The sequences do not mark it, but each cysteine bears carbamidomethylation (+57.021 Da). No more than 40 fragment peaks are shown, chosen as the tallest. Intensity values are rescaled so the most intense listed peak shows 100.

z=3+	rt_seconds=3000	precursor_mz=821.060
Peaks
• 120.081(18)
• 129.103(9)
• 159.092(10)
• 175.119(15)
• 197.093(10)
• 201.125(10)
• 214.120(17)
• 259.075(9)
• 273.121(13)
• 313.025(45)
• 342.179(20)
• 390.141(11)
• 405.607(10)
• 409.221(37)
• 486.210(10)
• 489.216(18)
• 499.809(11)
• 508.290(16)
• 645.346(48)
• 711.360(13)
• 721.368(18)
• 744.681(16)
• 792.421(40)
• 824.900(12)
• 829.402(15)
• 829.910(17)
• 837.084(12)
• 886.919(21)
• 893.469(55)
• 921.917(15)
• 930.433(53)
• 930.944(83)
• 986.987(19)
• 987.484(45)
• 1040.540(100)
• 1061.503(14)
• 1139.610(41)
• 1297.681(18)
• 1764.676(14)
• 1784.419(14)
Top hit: VNQM[Oxidation]LSDTDGSSAVFTFHVFSR
How sure: 99%
Other contenders: -
Modifications: oxidation on M4
Calculated mass: 2460.1380 Da
Bonds covered: 16 of 21
Protein: Protein furry homolog-like (FRYL, O94915)
Species: Homo sapiens
Precursor neutral mass: 2460.158 Da
Assignments: 175.119: y1, 409.221: y3, 508.290: y4, 645.346: y5, 792.421: y6, 893.469: y7, 1040.540: y8, 1139.610: y9, 1297.681: y11, 721.368: y13++, 829.402: y15++, 886.919: y16++, 930.433: y17++, 986.987: y18++, 214.120: b2, 342.179: b3, 489.216: b4, 921.917: y17-NH3++, 197.093: b2-NH3, 201.125: int. LS, 120.081: immonium F, 829.910: y15++ 13C

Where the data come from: Sample source (organism): Homo sapiens. Precursors were fragmented using HCD.